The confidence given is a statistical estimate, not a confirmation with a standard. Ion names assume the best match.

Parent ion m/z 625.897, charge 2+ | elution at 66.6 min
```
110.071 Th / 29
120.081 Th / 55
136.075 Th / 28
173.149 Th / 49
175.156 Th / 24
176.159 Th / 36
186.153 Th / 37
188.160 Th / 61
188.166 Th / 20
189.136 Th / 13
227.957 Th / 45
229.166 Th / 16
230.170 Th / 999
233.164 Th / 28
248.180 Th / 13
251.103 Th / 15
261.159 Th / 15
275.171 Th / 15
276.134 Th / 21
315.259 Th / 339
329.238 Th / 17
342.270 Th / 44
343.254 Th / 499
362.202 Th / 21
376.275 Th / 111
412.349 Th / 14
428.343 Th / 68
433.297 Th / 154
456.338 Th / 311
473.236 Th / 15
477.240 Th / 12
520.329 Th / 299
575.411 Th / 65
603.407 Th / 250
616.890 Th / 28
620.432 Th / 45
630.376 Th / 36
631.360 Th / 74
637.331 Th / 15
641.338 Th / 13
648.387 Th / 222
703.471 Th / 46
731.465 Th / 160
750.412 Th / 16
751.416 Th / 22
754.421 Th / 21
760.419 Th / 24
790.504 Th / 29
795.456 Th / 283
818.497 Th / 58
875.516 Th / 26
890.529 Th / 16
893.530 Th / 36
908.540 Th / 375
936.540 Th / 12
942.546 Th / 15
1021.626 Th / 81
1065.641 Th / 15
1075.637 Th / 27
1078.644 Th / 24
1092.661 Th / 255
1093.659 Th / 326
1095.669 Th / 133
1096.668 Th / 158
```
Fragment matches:
- y1, 376.275
- y2, 433.297
- y3, 520.329
- y4, 648.387
- y5, 795.456
- y6, 908.540
- b1, 343.254
- b2, 456.338
- b3, 603.407
- b4, 731.465
- b5, 818.497
- b6, 875.516
- y4-H2O, 630.376
- y4-NH3, 631.360
- y6-H2O, 890.529
- a1, 315.259
- a2, 428.343
- a3, 575.411
- a4, 703.471
- a5, 790.504
- precursor-H2O++, 616.890
- int. LF-CO, 233.164
- int. LF, 261.159
- int. FQ, 276.134
- immonium F, 120.081
- tag ion, 230.170
Peptide call: (+229.16)-ILFQSGK(+229.16) (prob. 0.99)
Calculated monoisotopic mass: 1249.7800 Da
From protein: Nuclear pore membrane glycoprotein 210 (Gp210, A1Z6H7)
Organism: Drosophila melanogaster
Precursor neutral mass: 1249.779 Da
Residues the ladder does not order: none

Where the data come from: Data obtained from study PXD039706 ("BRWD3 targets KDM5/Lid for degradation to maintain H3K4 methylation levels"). The sample is from Drosophila melanogaster. Sample details: material: embryos; time: 18-24 h after egg laying; extract: anti-HA immunoprecipitation; mixed conditions: BRWD3-HA IP and Oregon-R control IP, 3 replicates each. Peptides were generated by digestion with trypsin. Spectra were acquired by HCD fragmentation; the instrument was Orbitrap Fusion.